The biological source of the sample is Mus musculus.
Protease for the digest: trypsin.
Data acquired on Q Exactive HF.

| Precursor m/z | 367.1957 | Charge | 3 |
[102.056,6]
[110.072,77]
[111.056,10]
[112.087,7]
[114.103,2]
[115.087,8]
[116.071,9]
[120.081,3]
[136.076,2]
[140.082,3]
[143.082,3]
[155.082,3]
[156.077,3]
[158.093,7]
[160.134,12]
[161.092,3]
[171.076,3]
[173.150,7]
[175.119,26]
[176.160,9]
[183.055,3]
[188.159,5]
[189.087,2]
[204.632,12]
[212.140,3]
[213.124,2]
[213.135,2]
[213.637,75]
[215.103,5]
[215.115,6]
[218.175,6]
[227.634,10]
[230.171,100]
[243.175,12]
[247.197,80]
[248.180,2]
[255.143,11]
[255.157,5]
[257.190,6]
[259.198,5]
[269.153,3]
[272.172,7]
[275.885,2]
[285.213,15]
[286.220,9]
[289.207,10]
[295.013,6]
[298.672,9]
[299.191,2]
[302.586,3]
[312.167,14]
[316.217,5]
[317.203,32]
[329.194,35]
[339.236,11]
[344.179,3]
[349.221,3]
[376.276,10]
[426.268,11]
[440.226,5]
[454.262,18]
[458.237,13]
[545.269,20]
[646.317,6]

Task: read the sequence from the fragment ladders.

With m/z 367.1957 and charge 3+, the precursor has a neutral mass of 1098.565 Da.

Stepping through the y ions from the C-terminus, beginning from water plus a proton (19.018):
y1 175.119: +156.101 = R
y2 272.172: +97.053 = P
y3 329.194: +57.022 = G
y4 458.237: +129.043 = E
y5 545.269: +87.032 = S
y6 646.317: +101.048 = T
MH+ exceeds the last y ion by 453.26, corresponding to maybe H + S, after taking off the terminal +229.16; order not shown

b ladder as read from the N-terminus, with a proton (1.007) as the base:
b1 317.203: +316.196 = S with the terminal +229.16
b2 454.262: +137.059 = H

The matching peptide is [TMT6plex]-SHTSEGPR; 1098.562 Da is its calculated mass.

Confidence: secure
Annotation:
- 102.056: Imm-E
- 110.072: Imm-H
- 112.087: Imm-R-NH3
- 158.093: y(1)-NH3
- 175.119: y(1)
- 227.634: b(2)^2
- 230.171: cleaved tag
- 255.143: y(2)-NH3
- 269.153: b(3)-H2O^2
- 272.172: y(2)
- 289.207: a(1)
- 312.167: y(3)-NH3
- 317.203: b(1)
- 329.194: y(3)
- 426.268: a(2)
- 440.226: y(4)-H2O
- 454.262: b(2)
- 458.237: y(4)
- 545.269: y(5)
- 646.317: y(6)